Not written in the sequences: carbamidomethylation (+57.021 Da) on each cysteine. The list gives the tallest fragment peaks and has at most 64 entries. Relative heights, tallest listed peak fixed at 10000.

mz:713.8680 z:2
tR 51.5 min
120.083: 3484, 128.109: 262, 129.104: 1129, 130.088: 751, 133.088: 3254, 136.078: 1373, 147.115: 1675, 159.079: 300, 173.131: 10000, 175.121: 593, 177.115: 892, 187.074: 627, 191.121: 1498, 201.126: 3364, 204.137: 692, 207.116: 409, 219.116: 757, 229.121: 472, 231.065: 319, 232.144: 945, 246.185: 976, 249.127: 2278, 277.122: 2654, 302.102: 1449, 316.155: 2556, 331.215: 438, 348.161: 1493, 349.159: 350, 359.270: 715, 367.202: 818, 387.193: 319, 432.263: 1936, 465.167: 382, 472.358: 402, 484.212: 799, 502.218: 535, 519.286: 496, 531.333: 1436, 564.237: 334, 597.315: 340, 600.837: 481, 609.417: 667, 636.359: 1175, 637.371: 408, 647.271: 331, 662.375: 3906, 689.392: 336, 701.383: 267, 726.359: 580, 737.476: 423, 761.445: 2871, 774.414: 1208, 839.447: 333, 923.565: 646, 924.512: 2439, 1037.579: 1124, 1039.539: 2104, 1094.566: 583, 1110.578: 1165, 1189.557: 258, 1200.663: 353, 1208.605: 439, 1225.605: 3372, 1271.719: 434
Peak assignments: y1 +K at 147.115 | y2 +G at 204.137 | y3 +Y at 367.202 | y5 +MV at 597.315 | y6 +E at 726.359 | y7 +L at 839.447 | y10 +GPT at 1094.566 | y11 +N at 1208.605 | b2 +AF at 219.116 | y1-H2O at 129.104 | y1-NH3 at 130.088 | a2 at 191.121 | immonium F at 120.083 | immonium Y at 136.078
Candidates, best first: {"AFNGPTLEMVYGK": "98%"}
PTMs: none
Elemental formula: C65H99N15O19S
Monoisotopic mass: 1425.6962 Da
Mass error: +17.7 ppm
Bonds covered: 8 of 12
Measured neutral mass: 1425.721 Da
Order not shown by the fragments: A1-F2, G4-T6, M9-V10
Looks chimeric with: SIDADYVMVTVGR (2+), giving y1 at 175.121 | b2 at 201.126 | y2 at 232.144 | b3 at 316.155 | y3 at 331.215 | b4 at 387.193 | y4 at 432.263 | b5 at 502.218 | y5 at 531.333 | y6 at 662.375 | y7 at 761.445 | y8 at 924.512 | y9 at 1039.539 | y10 at 1110.578 | y11 at 1225.605

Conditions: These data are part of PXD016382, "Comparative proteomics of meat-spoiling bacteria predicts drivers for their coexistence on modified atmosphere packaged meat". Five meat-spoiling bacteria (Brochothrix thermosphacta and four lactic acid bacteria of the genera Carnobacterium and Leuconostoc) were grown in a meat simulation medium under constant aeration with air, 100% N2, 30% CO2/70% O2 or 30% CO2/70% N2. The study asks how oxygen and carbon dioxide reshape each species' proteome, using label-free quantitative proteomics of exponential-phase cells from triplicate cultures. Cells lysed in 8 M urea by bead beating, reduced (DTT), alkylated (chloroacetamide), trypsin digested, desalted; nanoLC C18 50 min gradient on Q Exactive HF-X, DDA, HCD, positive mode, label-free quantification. Sample conditions: material: bacterial cells; medium: meat simulation medium; time: exponential growth phase. Digested with trypsin. Peptides were fragmented with HCD and the spectra were recorded on Q Exactive HF-X.